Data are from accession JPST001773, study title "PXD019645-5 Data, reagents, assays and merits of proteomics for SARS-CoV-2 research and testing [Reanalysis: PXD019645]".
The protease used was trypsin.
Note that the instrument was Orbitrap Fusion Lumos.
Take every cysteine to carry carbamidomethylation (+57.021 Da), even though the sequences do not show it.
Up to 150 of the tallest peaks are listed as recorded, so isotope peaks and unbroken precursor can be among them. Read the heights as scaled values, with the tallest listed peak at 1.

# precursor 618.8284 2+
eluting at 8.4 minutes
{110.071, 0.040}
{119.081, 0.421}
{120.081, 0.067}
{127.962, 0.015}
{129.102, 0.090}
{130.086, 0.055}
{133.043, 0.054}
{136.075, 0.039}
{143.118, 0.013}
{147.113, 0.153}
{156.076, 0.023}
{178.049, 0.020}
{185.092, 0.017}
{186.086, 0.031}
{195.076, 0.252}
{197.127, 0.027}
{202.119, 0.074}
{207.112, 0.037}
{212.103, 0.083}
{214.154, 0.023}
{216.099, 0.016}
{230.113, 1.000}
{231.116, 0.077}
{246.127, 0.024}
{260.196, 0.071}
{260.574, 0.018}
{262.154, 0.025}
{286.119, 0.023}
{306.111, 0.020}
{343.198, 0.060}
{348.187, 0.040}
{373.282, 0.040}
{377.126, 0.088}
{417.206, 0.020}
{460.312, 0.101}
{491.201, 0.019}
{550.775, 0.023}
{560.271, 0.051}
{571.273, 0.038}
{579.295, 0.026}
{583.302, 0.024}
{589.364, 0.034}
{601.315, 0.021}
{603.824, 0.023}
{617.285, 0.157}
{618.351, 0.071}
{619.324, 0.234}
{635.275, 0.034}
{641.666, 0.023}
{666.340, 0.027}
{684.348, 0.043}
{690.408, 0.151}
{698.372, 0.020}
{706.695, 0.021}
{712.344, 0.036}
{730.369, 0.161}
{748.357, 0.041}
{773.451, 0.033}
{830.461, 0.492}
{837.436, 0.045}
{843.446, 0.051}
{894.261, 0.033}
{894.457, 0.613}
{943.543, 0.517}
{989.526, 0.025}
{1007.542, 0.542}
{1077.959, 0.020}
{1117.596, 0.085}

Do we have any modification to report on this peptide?
Yes. Reportable: oxidation on M5.

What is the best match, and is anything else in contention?
TQIGM(+15.99)TESLLK (0.99)

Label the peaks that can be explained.
129.102 y1-H2O+, 130.086 y1-NH3+, 147.113 y1+, 202.119 a2+, 212.103 b2-H2O+, 230.113 b2+, 231.116 b2+ 13C, 260.196 y2+, 306.111 internal-GM(+15.99)T, 343.198 b3+, 373.282 y3+, 460.312 y4+, 690.408 y6+, 830.461 y8-CH4SO+, 837.436 y7+, 894.457 y8+, 943.543 y9-CH4SO+, 989.526 y9-H2O+, 1007.542 y9+, 1117.596 y10-H2O+

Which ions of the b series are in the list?
b2 and b3.

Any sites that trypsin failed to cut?
Missed sites: 0.